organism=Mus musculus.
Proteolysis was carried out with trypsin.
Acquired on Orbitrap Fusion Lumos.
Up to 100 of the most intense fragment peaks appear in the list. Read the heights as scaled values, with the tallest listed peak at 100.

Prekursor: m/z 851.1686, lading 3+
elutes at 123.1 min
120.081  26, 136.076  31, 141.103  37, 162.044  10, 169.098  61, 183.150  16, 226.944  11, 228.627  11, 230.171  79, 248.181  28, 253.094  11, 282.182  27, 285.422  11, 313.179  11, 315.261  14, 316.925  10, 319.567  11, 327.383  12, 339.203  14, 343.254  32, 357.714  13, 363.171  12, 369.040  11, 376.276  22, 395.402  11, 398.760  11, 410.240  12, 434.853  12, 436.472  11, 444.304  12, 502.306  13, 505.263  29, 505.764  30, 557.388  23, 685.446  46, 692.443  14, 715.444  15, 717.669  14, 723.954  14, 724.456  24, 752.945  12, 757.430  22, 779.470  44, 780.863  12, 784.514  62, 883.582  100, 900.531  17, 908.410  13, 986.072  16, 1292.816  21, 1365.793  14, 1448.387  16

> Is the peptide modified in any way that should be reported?
Yes. Modification list: a TMT 6/10/11-plex tag on the N-terminus.

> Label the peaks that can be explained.
343.25: b1; 444.30: b2; 557.39: b3; 685.45: b4; 784.51: b5; 883.58: b6; 1292.82: b10; 715.44: b11^2+; 779.47: b12^2+; 900.53: b14^2+; 986.07: b16^2+; 282.18: y3-H2O; 315.26: a1; 339.20: int. PIQ; 410.24: int. PIQA; 230.17: intact tag

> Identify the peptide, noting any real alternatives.
* [TMT6plex]-LTIQVVPIQAHQIENGALPALP [0.99]